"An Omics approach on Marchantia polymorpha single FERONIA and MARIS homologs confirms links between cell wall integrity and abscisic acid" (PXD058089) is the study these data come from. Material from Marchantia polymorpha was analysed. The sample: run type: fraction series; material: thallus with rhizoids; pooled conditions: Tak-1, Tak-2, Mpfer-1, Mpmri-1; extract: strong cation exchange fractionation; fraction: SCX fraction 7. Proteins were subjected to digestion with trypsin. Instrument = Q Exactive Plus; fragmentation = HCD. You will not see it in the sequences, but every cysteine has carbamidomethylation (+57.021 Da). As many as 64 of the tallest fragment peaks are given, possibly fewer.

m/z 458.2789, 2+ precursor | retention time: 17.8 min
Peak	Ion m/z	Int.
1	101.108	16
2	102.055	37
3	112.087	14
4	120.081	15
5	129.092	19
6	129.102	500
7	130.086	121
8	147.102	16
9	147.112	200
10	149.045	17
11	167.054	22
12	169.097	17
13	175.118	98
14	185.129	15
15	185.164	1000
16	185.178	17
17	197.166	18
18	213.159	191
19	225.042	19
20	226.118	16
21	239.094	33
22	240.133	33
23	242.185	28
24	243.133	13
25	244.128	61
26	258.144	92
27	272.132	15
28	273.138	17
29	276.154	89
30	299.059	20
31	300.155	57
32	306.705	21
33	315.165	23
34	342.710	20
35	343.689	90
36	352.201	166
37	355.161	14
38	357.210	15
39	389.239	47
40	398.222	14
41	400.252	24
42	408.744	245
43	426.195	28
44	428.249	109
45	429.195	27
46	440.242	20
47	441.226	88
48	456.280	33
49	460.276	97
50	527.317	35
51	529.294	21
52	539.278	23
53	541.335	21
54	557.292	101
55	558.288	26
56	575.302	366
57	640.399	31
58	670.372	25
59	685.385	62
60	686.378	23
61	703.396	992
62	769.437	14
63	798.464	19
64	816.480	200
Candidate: VIKDAIEK, very high, 99%
Mods: none
Chemical formula: C41H74N10O13
Theoretical neutral mass: 914.5437 Da
Intensity explained: 87%
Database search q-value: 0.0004
Measured neutral mass: 914.543 Da
Identified fragments:
ion	m/z
immonium K	101.108
immonium E	102.055
y1-H2O	129.102
y1-NH3	130.086
y1	147.112
int AI	185.129
a2	185.164
b2	213.159
int IK	242.185
int IE	243.133
int KD	244.128
y2-H2O	258.144
y2	276.154
int DAI	300.155
int KDA	315.165
y6-NH3²⁺	343.689
y6²⁺	352.201
int IKD	357.210
y3	389.239
y7²⁺	408.744
int IKDA	428.249
int DAIE	429.195
b4	456.280
y4	460.276
b5	527.317
y5-H2O	557.292
y5	575.302
b6	640.399
y6-H2O	685.385
y6	703.396
b7	769.437
y7-H2O	798.464
y7	816.480